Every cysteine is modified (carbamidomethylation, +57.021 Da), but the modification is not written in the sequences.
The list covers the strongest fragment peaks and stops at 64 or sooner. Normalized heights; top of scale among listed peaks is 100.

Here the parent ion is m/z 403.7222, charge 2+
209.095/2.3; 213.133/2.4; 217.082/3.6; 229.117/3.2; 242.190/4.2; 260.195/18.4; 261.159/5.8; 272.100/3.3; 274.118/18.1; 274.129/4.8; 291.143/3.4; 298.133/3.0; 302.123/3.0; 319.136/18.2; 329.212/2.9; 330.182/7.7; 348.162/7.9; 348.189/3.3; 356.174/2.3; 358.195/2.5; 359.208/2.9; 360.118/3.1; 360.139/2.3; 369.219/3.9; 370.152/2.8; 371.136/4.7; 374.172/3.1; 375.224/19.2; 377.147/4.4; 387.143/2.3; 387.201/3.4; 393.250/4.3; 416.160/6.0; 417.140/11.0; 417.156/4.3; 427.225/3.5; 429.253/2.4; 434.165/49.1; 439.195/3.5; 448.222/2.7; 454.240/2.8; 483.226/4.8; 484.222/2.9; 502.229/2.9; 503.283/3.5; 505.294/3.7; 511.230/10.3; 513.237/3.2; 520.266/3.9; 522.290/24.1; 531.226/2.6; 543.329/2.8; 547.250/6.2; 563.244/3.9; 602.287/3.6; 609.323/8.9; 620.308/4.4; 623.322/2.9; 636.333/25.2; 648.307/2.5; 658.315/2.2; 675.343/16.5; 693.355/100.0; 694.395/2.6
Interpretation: IGNFDIK
Certainty: almost certain
PTMs: none; Elemental formula: C37H59N9O11; Cleavages seen: 5 of 6; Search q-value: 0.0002; Protein match: Delta(14)-sterol reductase erg24 (erg24, Q09195); Taxon: Schizosaccharomyces pombe
Fragment assignments: 260.20: y2+, 375.22: y3+, 522.29: y4+, 636.33: y5+, 693.36: y6+, 547.25: b5+, 358.20: y3-NH3+, 675.34: y6-H2O+, 229.12: int(DI), 377.15: int(NFD), 434.17: int(GNFD)

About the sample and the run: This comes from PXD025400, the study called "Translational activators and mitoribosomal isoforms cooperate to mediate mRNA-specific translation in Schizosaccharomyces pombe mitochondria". The sample was sourced from Schizosaccharomyces pombe 927. The sample: material: mitochondria; extract: anti-cMyc immunoprecipitate. Cleaved with trypsin. Mass spectrometer used: timsTOF Pro.